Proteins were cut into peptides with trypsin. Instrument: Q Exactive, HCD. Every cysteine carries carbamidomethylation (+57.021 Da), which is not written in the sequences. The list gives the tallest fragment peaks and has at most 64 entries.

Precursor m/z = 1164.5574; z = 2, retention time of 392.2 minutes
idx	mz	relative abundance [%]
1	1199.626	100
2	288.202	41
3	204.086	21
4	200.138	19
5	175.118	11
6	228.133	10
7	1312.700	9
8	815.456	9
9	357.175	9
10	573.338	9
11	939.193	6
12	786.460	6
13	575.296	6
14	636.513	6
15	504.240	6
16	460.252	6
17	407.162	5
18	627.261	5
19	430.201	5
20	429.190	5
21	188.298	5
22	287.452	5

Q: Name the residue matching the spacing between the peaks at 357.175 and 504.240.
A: Difference 147.065, in line with phenylalanine (F) (residue mass 147.068).

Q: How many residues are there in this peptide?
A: It has 20 residues.

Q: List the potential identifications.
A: NIEFDSYM[+15.9949]IPTADLELGDLR (prob. 99%)

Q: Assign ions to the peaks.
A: 1199.626 y11; 288.202 y2; 200.138 a2; 175.118 y1; 228.133 b2; 1312.700 y12; 815.456 y7; 357.175 b3; 573.338 y5; 504.240 b4; 460.252 y4

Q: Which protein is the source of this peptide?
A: Cytochrome c oxidase subunit 2 (cox2, Q1AGW4, Trichoplax adhaerens), residues 136 to 155.

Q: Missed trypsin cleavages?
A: No missed sites.

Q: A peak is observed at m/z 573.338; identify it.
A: It is y5 at m/z 573.338: the last 5 residues (LGDLR), charge 1+.

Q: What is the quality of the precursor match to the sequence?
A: Compared with the calculated m/z (1164.5568), the error amounts to +0.5 ppm.